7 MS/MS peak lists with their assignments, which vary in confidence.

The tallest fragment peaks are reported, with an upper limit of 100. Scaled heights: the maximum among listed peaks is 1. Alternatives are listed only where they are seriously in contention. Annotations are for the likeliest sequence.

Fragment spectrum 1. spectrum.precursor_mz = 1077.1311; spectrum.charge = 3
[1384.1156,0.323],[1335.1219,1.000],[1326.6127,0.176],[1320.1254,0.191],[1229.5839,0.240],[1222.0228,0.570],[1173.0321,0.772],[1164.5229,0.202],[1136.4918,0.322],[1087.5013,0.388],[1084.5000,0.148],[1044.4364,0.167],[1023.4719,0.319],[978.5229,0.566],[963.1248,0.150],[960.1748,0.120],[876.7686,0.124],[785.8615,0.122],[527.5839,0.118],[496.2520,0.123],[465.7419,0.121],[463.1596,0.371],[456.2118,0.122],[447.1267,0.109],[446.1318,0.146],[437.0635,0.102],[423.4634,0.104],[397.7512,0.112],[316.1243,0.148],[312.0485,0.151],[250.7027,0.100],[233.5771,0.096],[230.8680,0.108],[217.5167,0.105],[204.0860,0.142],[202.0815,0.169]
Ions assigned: no assignments
Candidates, best first: no reliable match
Observed mass: 3228.371 Da

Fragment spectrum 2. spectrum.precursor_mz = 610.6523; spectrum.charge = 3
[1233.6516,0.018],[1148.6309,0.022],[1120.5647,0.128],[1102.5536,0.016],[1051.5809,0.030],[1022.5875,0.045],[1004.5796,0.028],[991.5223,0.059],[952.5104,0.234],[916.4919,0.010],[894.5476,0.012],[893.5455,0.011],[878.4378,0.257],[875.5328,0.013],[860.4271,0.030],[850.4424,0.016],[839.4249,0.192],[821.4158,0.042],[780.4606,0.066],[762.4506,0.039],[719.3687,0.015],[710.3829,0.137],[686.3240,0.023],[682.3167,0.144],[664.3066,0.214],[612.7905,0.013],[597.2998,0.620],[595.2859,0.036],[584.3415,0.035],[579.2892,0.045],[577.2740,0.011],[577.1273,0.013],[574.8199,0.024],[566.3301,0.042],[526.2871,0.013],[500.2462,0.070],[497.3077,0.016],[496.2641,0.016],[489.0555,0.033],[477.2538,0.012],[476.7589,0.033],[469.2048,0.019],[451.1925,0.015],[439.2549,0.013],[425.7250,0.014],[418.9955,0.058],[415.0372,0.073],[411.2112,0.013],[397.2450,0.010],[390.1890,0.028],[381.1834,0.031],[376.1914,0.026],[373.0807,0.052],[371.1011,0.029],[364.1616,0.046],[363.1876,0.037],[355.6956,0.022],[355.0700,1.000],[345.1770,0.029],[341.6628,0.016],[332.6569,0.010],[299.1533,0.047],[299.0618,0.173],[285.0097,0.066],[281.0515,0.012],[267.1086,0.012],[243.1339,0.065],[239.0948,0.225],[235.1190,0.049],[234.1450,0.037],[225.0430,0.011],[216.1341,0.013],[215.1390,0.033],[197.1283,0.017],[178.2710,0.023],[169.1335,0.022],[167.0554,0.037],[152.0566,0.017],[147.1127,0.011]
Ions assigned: 147.1127 -> y1 +K | 234.1450 -> y2 +S | 363.1876 -> y3 +E | 500.2462 -> y4 +H | 597.2998 -> y5 +P | 299.1533 -> y5^2+ | 710.3829 -> y6 +I | 355.6956 -> y6^2+ | 839.4249 -> y7 +E | 952.5104 -> y8 +L | 476.7589 -> y8^2+ | 1051.5809 -> y9 +V | 1148.6309 -> y10 +P | 574.8199 -> y10^2+ | 595.2859 -> b5 | 682.3167 -> b6 +S | 341.6628 -> b6^2+ | 390.1890 -> b7^2+ +P | 878.4378 -> b8 +V | 991.5223 -> b9 +L | 496.2641 -> b9^2+ | 1120.5647 -> b10 +E | 1233.6516 -> b11 +I | 216.1341 -> y2-18 | 345.1770 -> y3-18 | 579.2892 -> y5-18 | 821.4158 -> y7-18 | 411.2112 -> y7-18^2+ | 497.3077 -> b5-98 | 577.2740 -> b5-18 | 584.3415 -> b6-98 | 664.3066 -> b6-18 | 332.6569 -> b6-18^2+ | 381.1834 -> b7-18^2+ | 780.4606 -> b8-98 | 860.4271 -> b8-18 | 893.5455 -> b9-98 | 1022.5875 -> b10-98 | 1102.5536 -> b10-18 | 850.4424 -> a8 | 169.1335 -> int. PV-28 | 197.1283 -> int. PV | 215.1390 -> int. LE-28 | 235.1190 -> int. PH | 243.1339 -> int. LE | 267.1086 -> int. HE | 364.1616 -> int. PHE | 397.2450 -> int. LVSP | 439.2549 -> int. PVLE | 451.1925 -> int. PHES | 477.2538 -> y8^2+ iso1 | 894.5476 -> b9-98 iso1
Candidates, best first: {"KS[+79.9663]SLVSPVLEIPHESK": "tentative, 50%", "KSS[+79.9663]LVSPVLEIPHESK": "tentative, 45%"}
Same sequence; the site is what is uncertain.
Observed mass: 1828.935 Da

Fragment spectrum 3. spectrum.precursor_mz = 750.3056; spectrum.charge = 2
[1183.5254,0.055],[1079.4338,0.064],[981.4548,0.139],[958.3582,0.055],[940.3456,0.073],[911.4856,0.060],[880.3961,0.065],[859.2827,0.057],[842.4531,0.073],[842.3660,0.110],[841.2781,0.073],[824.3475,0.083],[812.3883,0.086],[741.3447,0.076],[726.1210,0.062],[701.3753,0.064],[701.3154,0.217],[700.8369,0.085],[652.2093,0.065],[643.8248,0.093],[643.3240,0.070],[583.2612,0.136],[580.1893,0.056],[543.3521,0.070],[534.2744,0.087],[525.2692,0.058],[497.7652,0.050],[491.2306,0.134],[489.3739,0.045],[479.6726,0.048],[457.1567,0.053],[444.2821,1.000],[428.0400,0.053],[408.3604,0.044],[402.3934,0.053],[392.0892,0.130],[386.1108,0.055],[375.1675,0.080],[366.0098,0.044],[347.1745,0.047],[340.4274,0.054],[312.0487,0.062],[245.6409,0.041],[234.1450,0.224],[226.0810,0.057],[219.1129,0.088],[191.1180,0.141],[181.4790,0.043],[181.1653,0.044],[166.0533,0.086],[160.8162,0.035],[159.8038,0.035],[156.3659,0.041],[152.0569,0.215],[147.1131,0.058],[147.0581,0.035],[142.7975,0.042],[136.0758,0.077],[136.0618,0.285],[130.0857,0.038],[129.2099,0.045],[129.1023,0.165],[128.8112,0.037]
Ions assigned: 147.1131 -> y1 +K | 234.1450 -> y2 +S | 444.2821 -> y4 +PL | 543.3521 -> y5 +V | 219.1129 -> b2 +AF | 386.1108 -> b3 +S[+79.9663] | 129.1023 -> y1-18 | 130.0857 -> y1-17 | 1183.5254 -> y11-98 | 375.1675 -> b4-98 | 859.2827 -> b8-98 | 958.3582 -> b9-98 | 191.1180 -> a2 | 701.3154 -> precursor-98^2+
Candidates, best first: {"AFS[+79.9663]SSS[+79.9663]ETVPLSK": "tentative, 50%", "AFSS[+79.9663]SS[+79.9663]ETVPLSK": "speculative, 15%", "AFS[+79.9663]SSSET[+79.9663]VPLSK": "speculative, 10%", "AFS[+79.9663]SS[+79.9663]SETVPLSK": "speculative, 10%"}
Same sequence; the site is what is uncertain.
Observed mass: 1498.597 Da

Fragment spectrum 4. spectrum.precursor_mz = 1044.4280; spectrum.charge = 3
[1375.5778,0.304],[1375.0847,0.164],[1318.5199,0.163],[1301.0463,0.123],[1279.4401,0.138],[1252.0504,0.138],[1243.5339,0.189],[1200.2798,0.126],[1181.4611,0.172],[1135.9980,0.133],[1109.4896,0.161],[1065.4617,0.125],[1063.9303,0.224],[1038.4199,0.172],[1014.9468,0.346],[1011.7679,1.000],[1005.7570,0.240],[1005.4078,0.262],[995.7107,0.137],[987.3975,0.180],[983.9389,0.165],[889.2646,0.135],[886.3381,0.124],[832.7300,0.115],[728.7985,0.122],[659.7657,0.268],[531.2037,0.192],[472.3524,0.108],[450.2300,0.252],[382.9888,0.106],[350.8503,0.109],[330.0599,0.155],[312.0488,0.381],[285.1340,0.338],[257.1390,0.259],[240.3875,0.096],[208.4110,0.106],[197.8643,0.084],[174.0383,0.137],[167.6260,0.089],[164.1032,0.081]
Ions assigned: no assignments
Candidates, best first: unidentified
Observed mass: 3130.262 Da

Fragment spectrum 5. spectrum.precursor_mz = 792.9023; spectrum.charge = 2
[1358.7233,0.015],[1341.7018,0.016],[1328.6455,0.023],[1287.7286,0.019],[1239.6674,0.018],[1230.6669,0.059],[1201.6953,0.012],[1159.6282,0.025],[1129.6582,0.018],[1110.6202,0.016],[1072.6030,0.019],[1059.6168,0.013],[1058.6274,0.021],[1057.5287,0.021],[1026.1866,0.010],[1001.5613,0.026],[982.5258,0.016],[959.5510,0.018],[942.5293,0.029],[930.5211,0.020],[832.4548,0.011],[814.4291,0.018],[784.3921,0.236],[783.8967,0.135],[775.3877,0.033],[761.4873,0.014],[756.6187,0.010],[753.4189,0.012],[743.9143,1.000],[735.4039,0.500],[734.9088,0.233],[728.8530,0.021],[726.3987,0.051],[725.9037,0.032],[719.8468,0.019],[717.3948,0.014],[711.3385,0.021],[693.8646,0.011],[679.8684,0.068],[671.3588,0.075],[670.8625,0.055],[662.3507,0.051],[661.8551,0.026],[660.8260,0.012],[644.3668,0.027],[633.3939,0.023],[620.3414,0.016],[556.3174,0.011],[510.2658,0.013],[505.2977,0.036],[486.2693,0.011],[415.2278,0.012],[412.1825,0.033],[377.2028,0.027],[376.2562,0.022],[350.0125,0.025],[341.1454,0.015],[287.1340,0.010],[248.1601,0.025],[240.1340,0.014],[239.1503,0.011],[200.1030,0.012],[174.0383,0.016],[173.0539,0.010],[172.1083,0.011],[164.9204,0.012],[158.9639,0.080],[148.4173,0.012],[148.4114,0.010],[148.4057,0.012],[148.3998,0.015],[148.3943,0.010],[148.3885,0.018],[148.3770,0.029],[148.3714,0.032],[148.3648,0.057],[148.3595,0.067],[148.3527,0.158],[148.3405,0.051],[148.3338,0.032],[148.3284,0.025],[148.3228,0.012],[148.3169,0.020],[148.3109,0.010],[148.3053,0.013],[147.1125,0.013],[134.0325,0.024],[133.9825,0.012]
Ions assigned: 147.1125 -> y1 +K | 248.1601 -> y2 +T | 377.2028 -> y3 +E | 505.2977 -> y4 +K | 633.3939 -> y5 +K | 1328.6455 -> y12 | 728.8530 -> y13^2+ +Q | 415.2278 -> b4 | 486.2693 -> b5 +A | 412.1825 -> b8^2+ +AVS[+79.9663] | 719.8468 -> b13^2+ | 930.5211 -> y8-98 | 1001.5613 -> y9-98 | 1072.6030 -> y10-98 | 1159.6282 -> y11-98 | 1230.6669 -> y12-98 | 1358.7233 -> y13-98 | 679.8684 -> y13-98^2+ | 239.1503 -> b2-18 | 240.1340 -> b2-17 | 982.5258 -> b10-98 | 1110.6202 -> b11-98 | 1239.6674 -> b12-98 | 620.3414 -> b12-98^2+ | 670.8625 -> b13-98^2+ | 711.3385 -> b13-17^2+ | 743.9143 -> precursor-98^2+ | 783.8967 -> precursor-18^2+ | 784.3921 -> precursor-17^2+ | 172.1083 -> int. QA-28 | 200.1030 -> int. QA | 287.1340 -> int. QAS | 671.3588 -> b13-98^2+ iso1
Candidates, best first: {"KQASAAVS[+79.9663]EKKETK": "firm, 99%"}
Modifications: phosphorylation on S8; Error: -1.2 ppm; Observed mass: 1583.790 Da

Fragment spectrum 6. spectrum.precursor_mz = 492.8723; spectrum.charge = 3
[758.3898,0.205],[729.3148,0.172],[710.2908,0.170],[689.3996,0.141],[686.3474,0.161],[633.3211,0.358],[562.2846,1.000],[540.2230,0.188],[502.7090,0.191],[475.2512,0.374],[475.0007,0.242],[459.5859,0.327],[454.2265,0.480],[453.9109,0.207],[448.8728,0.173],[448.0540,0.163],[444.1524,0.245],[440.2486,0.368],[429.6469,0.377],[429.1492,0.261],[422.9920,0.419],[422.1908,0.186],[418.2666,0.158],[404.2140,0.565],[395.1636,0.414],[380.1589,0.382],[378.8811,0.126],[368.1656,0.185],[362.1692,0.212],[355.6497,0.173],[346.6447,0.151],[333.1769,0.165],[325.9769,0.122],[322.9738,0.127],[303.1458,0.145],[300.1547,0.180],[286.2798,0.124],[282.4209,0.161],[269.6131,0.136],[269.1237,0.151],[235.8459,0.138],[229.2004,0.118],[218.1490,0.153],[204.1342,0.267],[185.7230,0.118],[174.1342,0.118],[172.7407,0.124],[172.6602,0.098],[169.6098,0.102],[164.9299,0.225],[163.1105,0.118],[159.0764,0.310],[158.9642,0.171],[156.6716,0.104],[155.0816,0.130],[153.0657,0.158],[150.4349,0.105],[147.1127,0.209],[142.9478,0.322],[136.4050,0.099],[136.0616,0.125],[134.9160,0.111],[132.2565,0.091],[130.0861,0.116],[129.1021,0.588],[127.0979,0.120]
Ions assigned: 147.1127 -> y1 +K | 204.1342 -> y2 +G | 333.1769 -> y3 +E | 404.2140 -> y4 +A | 475.2512 -> y5 +A | 562.2846 -> y6 +S | 633.3211 -> y7 +A | 129.1021 -> y1-18 | 130.0861 -> y1-17
Candidates, best first: {"EAS[+79.9663]C[+57.0215]KSTASAAEGK": "tentative, 60%", "EASC[+57.0215]KS[+79.9663]TASAAEGK": "speculative, 35%"}
Same sequence; the site is what is uncertain.
Observed mass: 1475.595 Da

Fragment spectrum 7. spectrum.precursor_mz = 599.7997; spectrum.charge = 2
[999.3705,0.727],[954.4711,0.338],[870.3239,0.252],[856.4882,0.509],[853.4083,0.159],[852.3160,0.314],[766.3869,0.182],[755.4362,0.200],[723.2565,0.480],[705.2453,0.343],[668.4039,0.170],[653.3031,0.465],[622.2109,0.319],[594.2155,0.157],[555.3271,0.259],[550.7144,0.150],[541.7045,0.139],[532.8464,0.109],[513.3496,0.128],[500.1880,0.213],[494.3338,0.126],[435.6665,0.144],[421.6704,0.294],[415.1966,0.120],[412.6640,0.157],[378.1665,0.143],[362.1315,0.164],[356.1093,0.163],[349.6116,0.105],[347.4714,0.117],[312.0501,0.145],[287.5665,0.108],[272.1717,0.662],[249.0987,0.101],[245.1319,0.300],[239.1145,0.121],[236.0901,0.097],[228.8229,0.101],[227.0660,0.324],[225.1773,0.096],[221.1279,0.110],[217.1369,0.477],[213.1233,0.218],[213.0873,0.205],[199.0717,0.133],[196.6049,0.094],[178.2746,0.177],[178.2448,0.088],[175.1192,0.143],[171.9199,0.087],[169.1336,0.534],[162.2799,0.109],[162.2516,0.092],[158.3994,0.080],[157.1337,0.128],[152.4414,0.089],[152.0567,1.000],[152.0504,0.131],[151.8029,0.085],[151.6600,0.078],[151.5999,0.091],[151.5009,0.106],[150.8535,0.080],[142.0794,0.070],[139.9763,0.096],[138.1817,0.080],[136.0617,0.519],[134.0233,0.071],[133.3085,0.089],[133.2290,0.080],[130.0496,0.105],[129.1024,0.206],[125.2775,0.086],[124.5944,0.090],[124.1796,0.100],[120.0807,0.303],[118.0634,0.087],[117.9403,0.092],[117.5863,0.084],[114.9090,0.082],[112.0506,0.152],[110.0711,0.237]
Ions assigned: 175.1192 -> y1 +R | 272.1717 -> y2 +P | 653.3031 -> y5 +SLT[+79.9663] | 766.3869 -> y6 +I | 954.4711 -> y8 +TS | 245.1319 -> b2 +LM | 555.3271 -> y5-98 | 668.4039 -> y6-98 | 755.4362 -> y7-98 | 856.4882 -> y8-98 | 217.1369 -> a2
Candidates, best first: {"LMTSISLT[+79.9663]PR": "good, 85%", "LMTSIS[+79.9663]LTPR": "speculative, 10%"}
Same sequence; the site is what is uncertain.
Modifications: phosphorylation on T8; Error: +1.7 ppm; Observed mass: 1197.585 Da

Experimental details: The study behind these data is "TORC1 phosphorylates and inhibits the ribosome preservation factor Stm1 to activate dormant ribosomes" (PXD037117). The study's record names Saccharomyces cerevisiae and Homo sapiens. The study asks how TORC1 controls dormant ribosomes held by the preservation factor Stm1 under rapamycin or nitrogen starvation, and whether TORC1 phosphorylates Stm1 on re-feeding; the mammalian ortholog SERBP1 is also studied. The instrument in this experiment was Orbitrap Fusion Lumos.